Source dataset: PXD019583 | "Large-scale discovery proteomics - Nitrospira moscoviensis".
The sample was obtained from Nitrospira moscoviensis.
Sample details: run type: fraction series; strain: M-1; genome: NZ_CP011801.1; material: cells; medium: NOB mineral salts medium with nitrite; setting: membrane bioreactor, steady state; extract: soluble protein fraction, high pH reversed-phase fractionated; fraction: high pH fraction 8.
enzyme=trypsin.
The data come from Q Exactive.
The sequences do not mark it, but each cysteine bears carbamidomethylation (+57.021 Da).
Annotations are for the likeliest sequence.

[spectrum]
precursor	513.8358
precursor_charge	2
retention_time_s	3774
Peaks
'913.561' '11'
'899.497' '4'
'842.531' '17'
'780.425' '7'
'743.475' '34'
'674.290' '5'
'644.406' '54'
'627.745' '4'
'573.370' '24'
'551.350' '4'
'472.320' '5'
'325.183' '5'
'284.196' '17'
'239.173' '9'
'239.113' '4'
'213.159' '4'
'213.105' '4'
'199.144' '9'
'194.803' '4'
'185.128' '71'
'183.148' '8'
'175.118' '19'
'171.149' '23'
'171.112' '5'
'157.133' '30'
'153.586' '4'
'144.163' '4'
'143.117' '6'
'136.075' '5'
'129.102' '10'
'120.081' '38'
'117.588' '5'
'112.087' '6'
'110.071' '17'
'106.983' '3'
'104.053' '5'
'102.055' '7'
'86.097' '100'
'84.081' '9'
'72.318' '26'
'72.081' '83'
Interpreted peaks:
y1: 175.118
y4: 472.320
y5: 573.370
y6: 644.406
y7: 743.475
b2: 185.128
b3: 284.196
a2: 157.133
int. AV-CO: 143.117
int. AV: 171.112
int. VV-CO: 171.149
int. VV: 199.144
Imm-V: 72.081
Imm-L/I: 86.097
Imm-R-NH3: 112.087
Peptide: IAVVATLLAR
Confidence: 0.99
Other candidates: -
Formula: C47H87N13O12; Matched intensity: 69%; Protein: Phosphoheptose isomerase (gmhA, A0A0K2GJ66); Observed mass: 1025.657 Da